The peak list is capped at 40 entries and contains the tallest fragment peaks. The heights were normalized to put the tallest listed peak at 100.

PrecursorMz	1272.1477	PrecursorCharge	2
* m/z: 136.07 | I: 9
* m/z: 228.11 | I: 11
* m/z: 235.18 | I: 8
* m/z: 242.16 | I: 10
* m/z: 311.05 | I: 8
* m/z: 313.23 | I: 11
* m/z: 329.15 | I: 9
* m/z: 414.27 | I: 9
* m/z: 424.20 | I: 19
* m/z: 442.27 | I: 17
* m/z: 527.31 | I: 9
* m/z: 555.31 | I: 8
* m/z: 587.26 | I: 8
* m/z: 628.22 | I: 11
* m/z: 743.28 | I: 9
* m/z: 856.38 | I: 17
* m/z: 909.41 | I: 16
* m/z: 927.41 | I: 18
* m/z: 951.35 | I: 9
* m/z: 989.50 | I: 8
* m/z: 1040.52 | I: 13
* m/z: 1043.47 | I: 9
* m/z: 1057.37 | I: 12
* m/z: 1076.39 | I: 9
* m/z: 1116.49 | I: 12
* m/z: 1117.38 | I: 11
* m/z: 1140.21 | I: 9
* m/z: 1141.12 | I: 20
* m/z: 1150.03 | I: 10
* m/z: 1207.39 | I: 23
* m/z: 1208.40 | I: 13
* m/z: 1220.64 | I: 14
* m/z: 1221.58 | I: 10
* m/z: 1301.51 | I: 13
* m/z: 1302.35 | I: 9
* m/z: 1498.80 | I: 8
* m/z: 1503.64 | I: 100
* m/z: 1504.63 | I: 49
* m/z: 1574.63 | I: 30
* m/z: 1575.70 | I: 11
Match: IGGITLDADLAPGEYRPLTEEEIA (high, 90%)
Mods: none
Molecular formula: C112H179N27O40
Theoretical neutral mass: 2542.2803 Da
Precursor mass error: +0.2 ppm
Intensity explained: 59%
Backbone bonds with an ion: 8 of 23
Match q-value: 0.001
Specificity: one end was not made by the enzyme
Peaks accounted for: 136.07 (immonium Y) | 228.11 (b3) | 313.23 (a4) | 414.27 (a5) | 424.20 (b5-18) | 442.27 (b5) | 527.31 (a6) | 555.31 (b6) | 856.38 (b9) | 951.35 (b10-18) | 1040.52 (b11) | 1057.37 (y9) | 1220.64 (y10) | 1221.58 (y10 isotope) | 1503.64 (y13) | 1504.63 (y13 isotope) | 1574.63 (y14) | 1575.70 (y14 isotope)

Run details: Digestion of the proteins employed trypsin. How were the spectra acquired? On Orbitrap Fusion, using HCD. Fragments were measured at unit resolution, so match them within 0.5 m/z.